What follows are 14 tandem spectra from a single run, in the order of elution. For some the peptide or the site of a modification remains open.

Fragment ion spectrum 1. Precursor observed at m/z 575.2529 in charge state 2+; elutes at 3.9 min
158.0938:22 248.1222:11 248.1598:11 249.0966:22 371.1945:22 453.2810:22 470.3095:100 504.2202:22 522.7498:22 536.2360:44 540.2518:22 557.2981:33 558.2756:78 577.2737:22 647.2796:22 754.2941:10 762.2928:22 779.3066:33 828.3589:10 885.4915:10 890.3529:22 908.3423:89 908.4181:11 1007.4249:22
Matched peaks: y(1)-17 = 158.0938 | b(4) = 371.1945 | y(8)^2 = 504.2202 | y(6)-17 = 762.2928 | y(6) = 779.3066 | y(7)-18 = 890.3529 | y(7) = 908.3423 | y(8) = 1007.4249
Assignment: AAVENESC[Carbamidomethyl]NR, 75%; else none of these, 25%

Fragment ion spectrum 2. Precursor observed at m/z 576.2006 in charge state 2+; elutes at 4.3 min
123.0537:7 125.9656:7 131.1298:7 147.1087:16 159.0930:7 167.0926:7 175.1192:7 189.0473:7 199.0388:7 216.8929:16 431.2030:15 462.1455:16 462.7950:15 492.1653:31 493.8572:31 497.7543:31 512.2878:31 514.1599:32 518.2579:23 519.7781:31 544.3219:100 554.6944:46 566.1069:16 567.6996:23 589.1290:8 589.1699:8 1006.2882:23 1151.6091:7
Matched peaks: -
Assignment: unassigned

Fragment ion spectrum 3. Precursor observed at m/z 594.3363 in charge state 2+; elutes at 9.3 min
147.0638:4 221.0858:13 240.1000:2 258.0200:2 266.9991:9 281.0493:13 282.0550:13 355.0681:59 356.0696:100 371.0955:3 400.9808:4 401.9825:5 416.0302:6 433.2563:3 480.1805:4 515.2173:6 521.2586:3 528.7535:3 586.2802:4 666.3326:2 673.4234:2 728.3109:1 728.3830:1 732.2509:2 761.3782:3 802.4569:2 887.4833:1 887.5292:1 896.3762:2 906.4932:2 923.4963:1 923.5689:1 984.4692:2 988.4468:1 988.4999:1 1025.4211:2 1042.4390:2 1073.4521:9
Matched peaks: b(7) = 728.3830 | y(7) = 802.4569
Assignment: NLGTDVKALEK, 40%; else none of these, 60%

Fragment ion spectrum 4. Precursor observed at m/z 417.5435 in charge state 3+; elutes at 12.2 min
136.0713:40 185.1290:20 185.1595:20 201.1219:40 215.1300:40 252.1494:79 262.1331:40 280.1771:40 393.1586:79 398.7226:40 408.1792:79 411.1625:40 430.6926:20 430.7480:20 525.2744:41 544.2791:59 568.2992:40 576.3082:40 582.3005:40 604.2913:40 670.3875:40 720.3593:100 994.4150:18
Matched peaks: y(9)^2 = 525.2744 | b(5) = 544.2791 | y(10)^2 = 582.3005
Assignment: SNDKVYGWGPK, 75%; else none of these, 25%

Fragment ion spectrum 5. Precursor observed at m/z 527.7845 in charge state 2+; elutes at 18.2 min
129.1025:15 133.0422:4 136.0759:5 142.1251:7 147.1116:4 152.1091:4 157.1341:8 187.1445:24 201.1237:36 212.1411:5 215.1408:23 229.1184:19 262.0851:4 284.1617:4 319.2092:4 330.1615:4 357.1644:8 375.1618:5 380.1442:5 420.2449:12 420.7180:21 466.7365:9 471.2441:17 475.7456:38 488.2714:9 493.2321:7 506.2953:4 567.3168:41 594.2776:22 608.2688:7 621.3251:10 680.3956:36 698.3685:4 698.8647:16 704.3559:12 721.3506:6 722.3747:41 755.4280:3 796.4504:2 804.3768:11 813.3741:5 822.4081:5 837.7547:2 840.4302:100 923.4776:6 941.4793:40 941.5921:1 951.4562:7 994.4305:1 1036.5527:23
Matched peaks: y(1)-18 = 129.1025 | immonium C(cam) = 133.0422 | y(1) = 147.1116 | a(2) = 187.1445 | b(2) = 215.1408 | internal TC[Carbamidomethyl] = 262.0851 | y(5)^2 = 284.1617 | b(3)-18 = 357.1644 | y(4) = 420.2449 | y(7)^2 = 420.7180 | y(8)^2 = 471.2441 | y(5) = 567.3168 | y(6) = 680.3956 | y(7)-18 = 822.4081 | y(7) = 840.4302 | y(8)-18 = 923.4776 | y(8) = 941.4793
Assignment: LTC[Carbamidomethyl]LFTATK, 95%

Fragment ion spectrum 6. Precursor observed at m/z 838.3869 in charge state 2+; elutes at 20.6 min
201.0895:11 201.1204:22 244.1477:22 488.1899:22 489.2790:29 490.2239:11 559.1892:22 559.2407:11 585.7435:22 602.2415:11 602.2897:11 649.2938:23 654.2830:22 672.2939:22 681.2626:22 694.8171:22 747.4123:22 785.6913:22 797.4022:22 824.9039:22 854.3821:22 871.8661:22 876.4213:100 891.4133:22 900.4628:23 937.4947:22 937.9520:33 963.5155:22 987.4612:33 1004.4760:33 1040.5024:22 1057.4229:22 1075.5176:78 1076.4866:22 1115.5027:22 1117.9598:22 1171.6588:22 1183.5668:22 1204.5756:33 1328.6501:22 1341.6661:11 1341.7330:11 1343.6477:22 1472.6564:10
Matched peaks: y(6) = 649.2938 | b(6)-18 = 654.2830 | b(6) = 672.2939 | y(9) = 876.4213 | y(10)-17 = 987.4612 | y(10) = 1004.4760 | y(11) = 1075.5176
Assignment: IGDWEAQGGLC[Carbamidomethyl]GVGEK, 90%

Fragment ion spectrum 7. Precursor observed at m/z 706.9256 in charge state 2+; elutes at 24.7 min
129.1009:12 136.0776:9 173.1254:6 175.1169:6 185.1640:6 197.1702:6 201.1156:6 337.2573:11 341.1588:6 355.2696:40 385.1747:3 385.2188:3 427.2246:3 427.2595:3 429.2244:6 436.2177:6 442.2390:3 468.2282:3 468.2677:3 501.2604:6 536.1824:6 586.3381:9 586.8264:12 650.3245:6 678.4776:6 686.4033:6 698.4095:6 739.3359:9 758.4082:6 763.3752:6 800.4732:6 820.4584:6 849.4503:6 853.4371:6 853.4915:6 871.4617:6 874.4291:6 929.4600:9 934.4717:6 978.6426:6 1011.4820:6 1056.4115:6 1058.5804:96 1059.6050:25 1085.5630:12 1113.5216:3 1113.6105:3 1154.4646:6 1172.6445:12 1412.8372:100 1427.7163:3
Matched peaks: y(1) = 175.1169 | b(3)-18 = 337.2573 | b(3) = 355.2696 | y(4) = 436.2177 | y(11)^2 = 586.3381 | p-17^2 = 698.4095 | y(10) = 1058.5804 | p = 1412.8372
Assignment: KLIPLLAIDSSSR, 55%; else none of these, 45%

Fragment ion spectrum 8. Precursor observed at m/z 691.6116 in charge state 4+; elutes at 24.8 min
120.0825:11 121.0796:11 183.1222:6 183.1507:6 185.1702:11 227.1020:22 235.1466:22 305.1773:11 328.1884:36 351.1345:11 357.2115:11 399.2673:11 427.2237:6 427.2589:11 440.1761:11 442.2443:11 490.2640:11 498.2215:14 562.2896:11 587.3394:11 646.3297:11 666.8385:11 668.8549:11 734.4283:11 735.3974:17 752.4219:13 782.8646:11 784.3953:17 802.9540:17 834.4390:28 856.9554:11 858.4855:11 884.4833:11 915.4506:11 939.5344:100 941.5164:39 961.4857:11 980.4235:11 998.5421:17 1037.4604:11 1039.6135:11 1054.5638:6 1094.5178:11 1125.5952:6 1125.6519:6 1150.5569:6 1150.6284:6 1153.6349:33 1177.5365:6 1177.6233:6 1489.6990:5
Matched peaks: immonium F = 120.0825 | a(2) = 235.1466 | b(4) = 490.2640 | y(5) = 587.3394 | y(23)^4 = 666.8385 | y(22)^3 = 834.4390 | y(8) = 858.4855 | y(16)-17^2 = 884.4833 | y(17)^2 = 941.5164 | y(18)^2 = 998.5421
Assignment: VYNLDYNPPKVPFKDDITGEPLTK, 60%; else none of these, 40%

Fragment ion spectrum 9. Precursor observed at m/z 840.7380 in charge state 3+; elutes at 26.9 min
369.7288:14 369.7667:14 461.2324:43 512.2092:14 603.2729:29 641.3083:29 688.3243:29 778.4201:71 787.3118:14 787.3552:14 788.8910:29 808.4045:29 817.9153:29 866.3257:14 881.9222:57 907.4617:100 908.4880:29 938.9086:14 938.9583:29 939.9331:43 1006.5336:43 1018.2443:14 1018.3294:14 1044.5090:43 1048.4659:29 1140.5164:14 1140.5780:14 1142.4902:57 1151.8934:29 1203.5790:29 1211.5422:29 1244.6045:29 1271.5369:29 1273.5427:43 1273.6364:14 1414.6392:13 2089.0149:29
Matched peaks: y(8) = 778.4201 | y(9) = 907.4617 | y(10) = 1006.5336 | b(10) = 1048.4659 | b(11) = 1211.5422
Assignment: TENEKFAGGNYTTTVEGFIGATGR, 60%; else none of these, 40%

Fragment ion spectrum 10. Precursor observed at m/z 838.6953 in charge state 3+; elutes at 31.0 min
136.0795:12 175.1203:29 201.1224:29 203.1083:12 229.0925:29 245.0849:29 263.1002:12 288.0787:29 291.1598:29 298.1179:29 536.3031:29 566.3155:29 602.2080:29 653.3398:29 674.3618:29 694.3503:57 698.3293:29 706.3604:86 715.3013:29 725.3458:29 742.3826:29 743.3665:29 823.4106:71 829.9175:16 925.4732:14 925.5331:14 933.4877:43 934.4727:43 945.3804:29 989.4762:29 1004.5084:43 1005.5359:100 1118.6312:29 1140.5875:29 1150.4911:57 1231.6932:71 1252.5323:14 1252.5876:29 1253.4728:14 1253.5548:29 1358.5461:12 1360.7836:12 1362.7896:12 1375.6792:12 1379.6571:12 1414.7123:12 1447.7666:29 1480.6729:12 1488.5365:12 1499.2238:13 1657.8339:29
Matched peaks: y(1) = 175.1203 | b(3) = 288.0787 | y(5) = 694.3503 | y(6) = 823.4106 | y(10) = 1252.5323 | y(12) = 1480.6729
Assignment: GDDFIGNWEDIDEANEEYQVR, 75%; else none of these, 25%

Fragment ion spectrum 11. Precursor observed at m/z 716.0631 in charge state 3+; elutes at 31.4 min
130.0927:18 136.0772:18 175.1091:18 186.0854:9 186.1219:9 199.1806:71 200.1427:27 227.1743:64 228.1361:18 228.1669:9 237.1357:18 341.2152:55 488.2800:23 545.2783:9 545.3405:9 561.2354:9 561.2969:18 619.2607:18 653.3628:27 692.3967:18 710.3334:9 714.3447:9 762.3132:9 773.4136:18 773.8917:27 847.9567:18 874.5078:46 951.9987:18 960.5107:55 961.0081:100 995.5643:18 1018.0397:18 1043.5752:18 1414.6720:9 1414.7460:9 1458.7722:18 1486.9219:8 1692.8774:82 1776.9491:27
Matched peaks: a(2) = 199.1806 | b(2) = 227.1743 | b(3) = 341.2152 | y(13)^2 = 773.4136 | y(16)-17^2 = 951.9987 | y(16)^2 = 960.5107 | y(16)^2 iso1 = 961.0081 | y(14) = 1692.8774
Assignment: LLNLFTQDIIDKDTLVER, 60%; else none of these, 40%

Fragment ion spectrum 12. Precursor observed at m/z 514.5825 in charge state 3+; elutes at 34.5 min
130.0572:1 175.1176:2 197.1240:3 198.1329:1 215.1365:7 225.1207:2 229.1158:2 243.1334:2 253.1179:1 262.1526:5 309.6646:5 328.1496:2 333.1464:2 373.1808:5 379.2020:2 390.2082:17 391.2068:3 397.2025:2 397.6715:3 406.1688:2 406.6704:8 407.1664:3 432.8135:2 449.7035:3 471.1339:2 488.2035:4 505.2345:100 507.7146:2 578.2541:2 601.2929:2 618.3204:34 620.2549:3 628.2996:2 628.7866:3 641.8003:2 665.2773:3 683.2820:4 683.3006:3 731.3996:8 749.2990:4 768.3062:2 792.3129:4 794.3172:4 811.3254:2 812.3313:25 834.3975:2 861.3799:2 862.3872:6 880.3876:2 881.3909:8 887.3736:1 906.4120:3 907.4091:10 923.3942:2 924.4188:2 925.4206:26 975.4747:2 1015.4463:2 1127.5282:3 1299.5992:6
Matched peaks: y(1) = 175.1176 | y(2) = 262.1526 | y(6)^2 = 309.6646 | y(4)-17 = 373.1808 | y(4) = 390.2082 | b(3) = 391.2068 | y(6)-17 = 601.2929 | y(6) = 618.3204 | b(7)-18 = 906.4120 | b(7)-17 = 907.4091 | b(7) = 924.4188
Assignment: RSFEFQEDLGASR, 60%; else RSFEFQELDGASR, 10%; else none of these, 30%
The order of two neighbouring residues is in doubt.

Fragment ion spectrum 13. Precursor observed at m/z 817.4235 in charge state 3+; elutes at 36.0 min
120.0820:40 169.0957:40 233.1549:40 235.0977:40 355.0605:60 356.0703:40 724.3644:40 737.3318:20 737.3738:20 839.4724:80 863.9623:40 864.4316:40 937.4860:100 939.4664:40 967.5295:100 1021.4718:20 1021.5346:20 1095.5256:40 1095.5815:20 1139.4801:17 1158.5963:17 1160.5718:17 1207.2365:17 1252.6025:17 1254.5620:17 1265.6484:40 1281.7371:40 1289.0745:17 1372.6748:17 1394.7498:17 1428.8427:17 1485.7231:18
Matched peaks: immonium F = 120.0820 | y(7) = 839.4724 | y(17)^2 = 863.9623 | y(18)^2 = 937.4860 | y(9) = 967.5295 | b(12)-18 = 1252.6025 | y(13) = 1394.7498
Assignment: FLC[Carbamidomethyl]GVFSSSALTNVGASLVDLHR, 60%; else none of these, 40%

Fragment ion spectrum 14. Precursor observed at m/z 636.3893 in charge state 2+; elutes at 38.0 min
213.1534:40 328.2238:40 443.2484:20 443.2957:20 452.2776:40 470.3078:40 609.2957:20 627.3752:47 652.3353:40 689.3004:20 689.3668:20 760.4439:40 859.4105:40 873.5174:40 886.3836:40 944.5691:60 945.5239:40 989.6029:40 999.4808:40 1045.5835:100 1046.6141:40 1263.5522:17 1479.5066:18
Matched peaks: b(3) = 328.2238 | p-18^2 = 627.3752 | y(6) = 760.4439 | y(7) = 873.5174 | y(8) = 944.5691
Assignment: ILTAIEVLIMR, 65%; else none of these, 35%

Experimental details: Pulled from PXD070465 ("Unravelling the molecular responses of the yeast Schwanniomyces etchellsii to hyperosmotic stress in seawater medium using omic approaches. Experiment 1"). Conditions of this sample: organism: Schwanniomyces etchellsii; strain: CECT 11406; material: yeast cells. Protease: trypsin. The instrument used was TripleTOF 6600+.